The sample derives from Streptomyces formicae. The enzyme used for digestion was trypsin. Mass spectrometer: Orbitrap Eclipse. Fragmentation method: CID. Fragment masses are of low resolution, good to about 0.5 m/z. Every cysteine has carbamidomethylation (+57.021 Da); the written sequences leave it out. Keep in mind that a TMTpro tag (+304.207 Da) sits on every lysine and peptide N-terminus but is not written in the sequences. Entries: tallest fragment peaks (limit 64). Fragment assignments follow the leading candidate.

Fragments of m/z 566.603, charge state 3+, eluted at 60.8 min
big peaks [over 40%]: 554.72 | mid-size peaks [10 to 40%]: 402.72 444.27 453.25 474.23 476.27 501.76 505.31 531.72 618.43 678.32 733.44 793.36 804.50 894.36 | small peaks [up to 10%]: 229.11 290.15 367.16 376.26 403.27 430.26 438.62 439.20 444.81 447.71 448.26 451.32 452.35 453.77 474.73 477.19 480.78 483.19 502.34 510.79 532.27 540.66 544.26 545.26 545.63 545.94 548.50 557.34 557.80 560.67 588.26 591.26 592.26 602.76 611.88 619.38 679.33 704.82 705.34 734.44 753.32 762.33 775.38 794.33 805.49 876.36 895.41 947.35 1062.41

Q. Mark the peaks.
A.
b8++: 554.72
b5++: 402.72
b6++: 453.25
y6: 793.36
y5: 678.32
b4: 733.44
b2: 505.31
y9-H2O++: 531.72
b3: 618.43
y8-H2O++: 474.23
b7-H2O++: 501.76
y7: 894.36
b5: 804.50
b6-H2O++: 444.27
y3: 476.27
prec-H2O+++: 560.67
y4: 591.26
y6 iso1: 794.33
y7++: 447.71
b7++: 510.79
y8++: 483.19
y6-H2O: 775.38
y5 iso1: 679.33
b4 iso1: 734.44
y2: 290.15
b10++: 704.82
y7 iso1: 895.41
y9-H2O: 1062.41
y7-H2O: 876.36
b9++: 611.88
b11++: 762.33
b3 iso1: 619.38
b1: 376.26
b5 iso1: 805.49
y3 iso1: 477.19
y4 iso1: 592.26

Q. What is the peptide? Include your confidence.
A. AEIDATDSDWDR
Match probability: 99%
Competing matches: none

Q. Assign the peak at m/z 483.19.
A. m/z: 483.19 | Ion: y8++ | Description: the last 8 residues (ATDSDWDR), charge 2+

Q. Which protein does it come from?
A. Chaperonin GroEL (groEL, A0A291QDT9), residues 351 to 362.

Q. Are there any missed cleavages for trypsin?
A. No missed sites.

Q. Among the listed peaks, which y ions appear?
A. y2, y3, y4, y5, y6, y7 and y8.